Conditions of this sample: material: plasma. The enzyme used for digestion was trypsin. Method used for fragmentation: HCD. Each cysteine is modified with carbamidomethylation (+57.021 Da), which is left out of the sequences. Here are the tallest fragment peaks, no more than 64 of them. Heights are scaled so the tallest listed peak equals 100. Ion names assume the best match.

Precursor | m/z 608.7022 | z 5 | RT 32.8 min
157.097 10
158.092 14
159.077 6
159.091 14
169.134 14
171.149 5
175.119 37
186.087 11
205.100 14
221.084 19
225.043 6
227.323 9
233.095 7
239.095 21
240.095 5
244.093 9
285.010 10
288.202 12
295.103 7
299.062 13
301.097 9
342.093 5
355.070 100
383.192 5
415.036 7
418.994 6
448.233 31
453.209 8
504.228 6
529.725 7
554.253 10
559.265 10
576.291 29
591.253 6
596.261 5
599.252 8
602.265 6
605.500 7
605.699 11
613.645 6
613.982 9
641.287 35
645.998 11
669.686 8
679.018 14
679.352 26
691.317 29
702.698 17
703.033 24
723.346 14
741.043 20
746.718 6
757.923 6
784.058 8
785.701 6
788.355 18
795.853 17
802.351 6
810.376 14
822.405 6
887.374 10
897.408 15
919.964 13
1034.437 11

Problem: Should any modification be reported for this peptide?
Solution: Yes, oxidation on M14.

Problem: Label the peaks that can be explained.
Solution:
y1	175.119
y3	448.233
y5	691.317
y4	576.291
b17 3+ isotope	679.352
b18 3+ isotope	703.033
b19 3+	741.043
b18 3+	702.698
b17 3+	679.018
a2	158.092
b15 2+	919.964
y2	288.202
b16 3+	645.998
b2	186.087
y4-NH3	559.265
b15 3+ isotope	613.982
y6-NH3	802.351
y20 3+	822.405
b15 3+	613.645
int(PVAD)	383.192

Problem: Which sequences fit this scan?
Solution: NANFKFTDHLKYVM[Oxidation]LPVADQDQCIR [0.99]

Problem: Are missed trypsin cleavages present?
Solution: The count is 2, after K5 and K11.

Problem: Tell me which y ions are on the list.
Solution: y1, y2, y3, y4, y5 and y20.

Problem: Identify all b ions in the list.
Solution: b2, b15, b16, b17, b18 and b19.

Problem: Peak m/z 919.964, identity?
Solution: The ion b15 2+ accounts for m/z 919.964: the first 15 residues (NANFKFTDHLKYVML), charge 2+.